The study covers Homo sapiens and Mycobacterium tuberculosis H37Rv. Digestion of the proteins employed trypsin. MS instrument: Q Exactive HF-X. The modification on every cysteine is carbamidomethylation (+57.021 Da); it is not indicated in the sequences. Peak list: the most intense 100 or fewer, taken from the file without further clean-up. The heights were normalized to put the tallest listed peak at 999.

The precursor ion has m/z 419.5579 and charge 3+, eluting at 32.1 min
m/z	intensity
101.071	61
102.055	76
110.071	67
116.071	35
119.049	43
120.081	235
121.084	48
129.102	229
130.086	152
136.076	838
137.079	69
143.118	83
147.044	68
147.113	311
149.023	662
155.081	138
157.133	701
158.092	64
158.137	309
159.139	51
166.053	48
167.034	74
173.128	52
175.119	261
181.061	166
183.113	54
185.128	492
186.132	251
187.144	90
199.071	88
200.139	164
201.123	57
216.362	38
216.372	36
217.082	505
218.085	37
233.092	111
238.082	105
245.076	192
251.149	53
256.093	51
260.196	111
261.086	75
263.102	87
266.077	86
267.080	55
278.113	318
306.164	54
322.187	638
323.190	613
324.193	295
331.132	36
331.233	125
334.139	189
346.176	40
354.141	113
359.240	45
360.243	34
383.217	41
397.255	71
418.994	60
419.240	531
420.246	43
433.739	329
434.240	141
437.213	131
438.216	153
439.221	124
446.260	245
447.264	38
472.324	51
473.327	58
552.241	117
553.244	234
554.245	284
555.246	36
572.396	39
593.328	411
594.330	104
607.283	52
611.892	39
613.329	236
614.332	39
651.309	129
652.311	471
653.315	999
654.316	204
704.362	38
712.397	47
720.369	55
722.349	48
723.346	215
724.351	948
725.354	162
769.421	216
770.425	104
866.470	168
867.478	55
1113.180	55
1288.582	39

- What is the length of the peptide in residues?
  It contains 11 residues.

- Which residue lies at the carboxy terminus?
  Lysine [K].

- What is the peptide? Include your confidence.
  1. YNLPGVSEHLK: 99%

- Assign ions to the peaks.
  Imm-E 102.055
Imm-H 110.071
y1-H2O 129.102
y1-NH3 130.086
Imm-Y 136.076
Imm-Y 13C 137.079
y1 147.113
y2 260.196
b2-NH3 261.086
b2 278.113
internal-SEH 354.141
y3 397.255
y8++ 433.739
y8++ 13C 434.240
internal-PGVSEH 607.283
y5 613.329
y5 13C 614.332
y6 712.397
y7 769.421
y7 13C 770.425
y8 866.470
y8 13C 867.478